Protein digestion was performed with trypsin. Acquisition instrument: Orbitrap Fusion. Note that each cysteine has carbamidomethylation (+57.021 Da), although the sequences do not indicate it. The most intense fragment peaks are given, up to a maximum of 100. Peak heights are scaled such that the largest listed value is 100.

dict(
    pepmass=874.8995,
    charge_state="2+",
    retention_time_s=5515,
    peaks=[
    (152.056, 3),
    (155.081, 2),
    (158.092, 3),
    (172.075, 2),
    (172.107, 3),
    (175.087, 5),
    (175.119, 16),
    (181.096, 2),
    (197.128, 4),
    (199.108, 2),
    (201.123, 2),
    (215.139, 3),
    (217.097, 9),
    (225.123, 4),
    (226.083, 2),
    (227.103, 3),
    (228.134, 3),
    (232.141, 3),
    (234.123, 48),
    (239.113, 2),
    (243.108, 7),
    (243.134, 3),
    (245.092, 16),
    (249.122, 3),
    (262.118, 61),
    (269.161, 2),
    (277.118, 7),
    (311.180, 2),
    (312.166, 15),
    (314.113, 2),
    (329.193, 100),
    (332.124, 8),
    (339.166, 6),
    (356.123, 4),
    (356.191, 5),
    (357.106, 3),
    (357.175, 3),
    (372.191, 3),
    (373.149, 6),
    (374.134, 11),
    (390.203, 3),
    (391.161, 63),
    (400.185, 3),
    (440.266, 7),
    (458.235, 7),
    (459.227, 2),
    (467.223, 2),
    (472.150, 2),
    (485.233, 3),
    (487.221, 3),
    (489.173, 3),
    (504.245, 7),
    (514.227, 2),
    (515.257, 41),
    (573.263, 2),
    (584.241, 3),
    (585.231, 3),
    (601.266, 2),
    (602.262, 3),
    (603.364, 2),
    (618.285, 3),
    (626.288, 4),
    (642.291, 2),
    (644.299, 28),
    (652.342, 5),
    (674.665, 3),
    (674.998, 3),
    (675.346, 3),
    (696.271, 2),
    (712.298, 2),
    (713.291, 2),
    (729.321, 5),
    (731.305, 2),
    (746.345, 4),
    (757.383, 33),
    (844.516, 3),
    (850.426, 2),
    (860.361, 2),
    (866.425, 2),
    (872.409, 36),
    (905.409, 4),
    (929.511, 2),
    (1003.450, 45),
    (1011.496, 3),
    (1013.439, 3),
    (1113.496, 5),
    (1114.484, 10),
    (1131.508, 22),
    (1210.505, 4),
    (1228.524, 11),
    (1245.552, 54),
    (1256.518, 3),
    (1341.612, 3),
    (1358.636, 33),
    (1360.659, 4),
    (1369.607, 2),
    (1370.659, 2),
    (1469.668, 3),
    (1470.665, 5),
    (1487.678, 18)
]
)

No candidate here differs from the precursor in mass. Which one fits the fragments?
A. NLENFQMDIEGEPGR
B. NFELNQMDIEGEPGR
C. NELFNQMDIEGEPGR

Result: B, NFELNQMDIEGEPGR. Matched b and y fragment ions: 14 for A, 18 for B and 15 for C.

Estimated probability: 99%
Annotation:
y1: 175.119
y2: 232.141
y3: 329.193
y4: 458.235
y5: 515.257
y6: 644.299
y7: 757.383
y8: 872.409
y9: 1003.450
y10: 1131.508
y11: 1245.552
y12: 1358.636
y13: 1487.678
b2: 262.118
b3: 391.161
b4: 504.245
b5: 618.285
b6: 746.345
y1-NH3: 158.092
y3-H2O: 311.180
y3-NH3: 312.166
y6-H2O: 626.288
y10-H2O: 1113.496
y10-NH3: 1114.484
y11-NH3: 1228.524
y12-NH3: 1341.612
y13-H2O: 1469.668
b2-NH3: 245.092
b3-H2O: 373.149
b3-NH3: 374.134
b4-NH3: 487.221
b5-NH3: 601.266
b6-NH3: 729.321
b7-NH3: 860.361
a2: 234.123
int PG: 155.081
int EP-CO: 199.108
int EL-CO: 215.139
int EL-H2O: 225.123
int EP: 227.103
int LN: 228.134
int NQ: 243.108
int EL: 243.134
int FE-CO: 249.122
int FE: 277.118
int ELN-H2O: 339.166
int LNQ: 356.191
int ELN: 357.175
int FEL-H2O: 372.191
int FEL: 390.203
int ELNQ: 485.233
int NQMD: 489.173
y13-H2O M+1: 1470.665